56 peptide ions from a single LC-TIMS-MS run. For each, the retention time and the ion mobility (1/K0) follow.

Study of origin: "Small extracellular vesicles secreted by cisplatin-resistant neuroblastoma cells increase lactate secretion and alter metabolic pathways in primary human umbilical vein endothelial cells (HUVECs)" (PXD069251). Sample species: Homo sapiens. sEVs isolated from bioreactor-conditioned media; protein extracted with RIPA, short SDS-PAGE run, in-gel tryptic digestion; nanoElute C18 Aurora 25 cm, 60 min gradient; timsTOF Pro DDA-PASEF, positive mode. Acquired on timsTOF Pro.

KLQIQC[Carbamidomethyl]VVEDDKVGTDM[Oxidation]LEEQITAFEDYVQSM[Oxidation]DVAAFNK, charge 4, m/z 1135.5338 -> 1/K0 0.969, RT 57.3 min
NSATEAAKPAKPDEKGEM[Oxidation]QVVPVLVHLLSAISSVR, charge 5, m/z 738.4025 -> 1/K0 0.968, RT 53.0 min
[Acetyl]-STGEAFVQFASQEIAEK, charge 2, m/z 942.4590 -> 1/K0 1.180, RT 46.3 min
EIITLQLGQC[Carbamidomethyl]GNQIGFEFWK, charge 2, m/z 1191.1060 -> 1/K0 1.258, RT 55.5 min
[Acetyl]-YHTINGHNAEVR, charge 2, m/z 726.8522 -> 1/K0 0.999, RT 12.5 min
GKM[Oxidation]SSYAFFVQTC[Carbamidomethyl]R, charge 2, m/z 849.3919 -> 1/K0 1.069, RT 26.1 min
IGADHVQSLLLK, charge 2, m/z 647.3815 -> 1/K0 0.958, RT 27.9 min
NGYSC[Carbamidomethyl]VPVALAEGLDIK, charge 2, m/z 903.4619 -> 1/K0 1.122, RT 45.8 min
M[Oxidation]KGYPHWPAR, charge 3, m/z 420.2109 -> 1/K0 0.790, RT 12.5 min
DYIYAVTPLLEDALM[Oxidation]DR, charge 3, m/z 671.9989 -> 1/K0 0.934, RT 57.3 min
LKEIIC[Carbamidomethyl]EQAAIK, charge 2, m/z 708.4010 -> 1/K0 1.009, RT 22.1 min
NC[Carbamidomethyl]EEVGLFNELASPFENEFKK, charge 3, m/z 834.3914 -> 1/K0 0.973, RT 51.5 min
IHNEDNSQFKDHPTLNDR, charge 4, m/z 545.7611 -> 1/K0 0.828, RT 12.2 min
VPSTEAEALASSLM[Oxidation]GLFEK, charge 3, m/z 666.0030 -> 1/K0 0.948, RT 56.3 min
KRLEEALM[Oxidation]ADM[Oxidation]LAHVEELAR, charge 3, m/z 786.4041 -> 1/K0 1.045, RT 30.7 min
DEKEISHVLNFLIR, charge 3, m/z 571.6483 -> 1/K0 0.822, RT 45.2 min
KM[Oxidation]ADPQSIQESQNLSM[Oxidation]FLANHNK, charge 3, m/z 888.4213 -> 1/K0 1.047, RT 28.6 min
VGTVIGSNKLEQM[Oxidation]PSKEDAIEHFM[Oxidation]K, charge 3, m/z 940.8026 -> 1/K0 1.011, RT 23.4 min
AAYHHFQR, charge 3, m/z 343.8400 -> 1/K0 0.677, RT 8.9 min
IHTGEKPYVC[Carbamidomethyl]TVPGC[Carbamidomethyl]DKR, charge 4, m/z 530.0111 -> 1/K0 0.844, RT 12.5 min
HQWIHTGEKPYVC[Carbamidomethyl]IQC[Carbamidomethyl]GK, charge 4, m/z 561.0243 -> 1/K0 0.872, RT 20.3 min
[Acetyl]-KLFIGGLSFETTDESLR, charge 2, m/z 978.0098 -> 1/K0 1.155, RT 47.7 min
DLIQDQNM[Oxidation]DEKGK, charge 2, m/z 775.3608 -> 1/K0 1.012, RT 12.1 min
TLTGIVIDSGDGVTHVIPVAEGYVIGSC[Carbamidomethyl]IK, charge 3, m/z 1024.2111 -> 1/K0 1.249, RT 51.5 min
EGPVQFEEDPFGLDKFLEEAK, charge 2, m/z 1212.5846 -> 1/K0 1.277, RT 53.9 min
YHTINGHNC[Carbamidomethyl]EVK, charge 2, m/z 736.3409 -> 1/K0 0.984, RT 9.2 min
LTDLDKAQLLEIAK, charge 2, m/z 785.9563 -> 1/K0 1.076, RT 34.3 min
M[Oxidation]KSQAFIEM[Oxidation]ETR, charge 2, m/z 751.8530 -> 1/K0 0.988, RT 13.7 min
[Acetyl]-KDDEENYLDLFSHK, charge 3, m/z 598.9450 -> 1/K0 0.823, RT 35.7 min
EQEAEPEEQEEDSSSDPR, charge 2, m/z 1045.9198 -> 1/K0 1.142, RT 12.2 min
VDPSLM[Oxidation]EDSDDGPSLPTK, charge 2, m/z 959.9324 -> 1/K0 1.123, RT 27.0 min
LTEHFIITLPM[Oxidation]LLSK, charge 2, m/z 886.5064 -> 1/K0 1.129, RT 49.3 min
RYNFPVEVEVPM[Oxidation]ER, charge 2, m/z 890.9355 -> 1/K0 1.081, RT 32.8 min
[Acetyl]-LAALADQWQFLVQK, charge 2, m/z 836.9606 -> 1/K0 1.096, RT 56.8 min
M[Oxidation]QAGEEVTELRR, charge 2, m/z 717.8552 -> 1/K0 0.983, RT 13.9 min
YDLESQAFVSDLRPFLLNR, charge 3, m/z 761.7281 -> 1/K0 0.927, RT 51.6 min
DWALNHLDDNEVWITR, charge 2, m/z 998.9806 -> 1/K0 1.159, RT 44.2 min
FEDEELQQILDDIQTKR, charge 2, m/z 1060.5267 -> 1/K0 1.238, RT 48.7 min
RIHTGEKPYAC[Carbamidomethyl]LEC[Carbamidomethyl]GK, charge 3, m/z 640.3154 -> 1/K0 0.864, RT 11.7 min
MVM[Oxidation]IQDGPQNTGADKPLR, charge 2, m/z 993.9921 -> 1/K0 1.133, RT 20.7 min
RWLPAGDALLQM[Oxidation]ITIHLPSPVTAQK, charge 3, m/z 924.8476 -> 1/K0 1.079, RT 51.3 min
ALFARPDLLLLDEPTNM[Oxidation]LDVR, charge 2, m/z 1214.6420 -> 1/K0 1.293, RT 49.5 min
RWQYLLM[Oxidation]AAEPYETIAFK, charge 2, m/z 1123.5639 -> 1/K0 1.244, RT 46.7 min
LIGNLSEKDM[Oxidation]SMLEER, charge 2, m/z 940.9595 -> 1/K0 1.136, RT 27.5 min
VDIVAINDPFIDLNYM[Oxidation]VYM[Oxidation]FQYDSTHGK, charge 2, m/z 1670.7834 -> 1/K0 1.411, RT 57.0 min
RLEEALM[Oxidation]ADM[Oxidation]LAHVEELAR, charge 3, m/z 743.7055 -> 1/K0 1.037, RT 33.9 min
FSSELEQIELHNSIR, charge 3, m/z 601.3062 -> 1/K0 0.862, RT 32.1 min
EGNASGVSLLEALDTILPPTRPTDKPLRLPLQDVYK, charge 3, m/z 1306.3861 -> 1/K0 1.248, RT 56.1 min
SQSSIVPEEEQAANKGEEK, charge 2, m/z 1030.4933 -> 1/K0 1.203, RT 15.4 min
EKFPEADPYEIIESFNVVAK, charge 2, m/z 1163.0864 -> 1/K0 1.245, RT 53.3 min
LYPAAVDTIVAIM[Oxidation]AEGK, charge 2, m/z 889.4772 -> 1/K0 1.218, RT 44.9 min
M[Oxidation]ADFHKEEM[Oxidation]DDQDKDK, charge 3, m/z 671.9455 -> 1/K0 0.888, RT 7.9 min
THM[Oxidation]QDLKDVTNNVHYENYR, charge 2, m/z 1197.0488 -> 1/K0 1.221, RT 19.3 min
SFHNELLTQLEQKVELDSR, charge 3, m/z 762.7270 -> 1/K0 0.983, RT 41.7 min
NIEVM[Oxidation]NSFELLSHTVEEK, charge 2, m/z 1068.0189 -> 1/K0 1.260, RT 40.8 min
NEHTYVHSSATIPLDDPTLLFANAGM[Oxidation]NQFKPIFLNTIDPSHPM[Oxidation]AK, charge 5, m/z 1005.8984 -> 1/K0 1.189, RT 50.1 min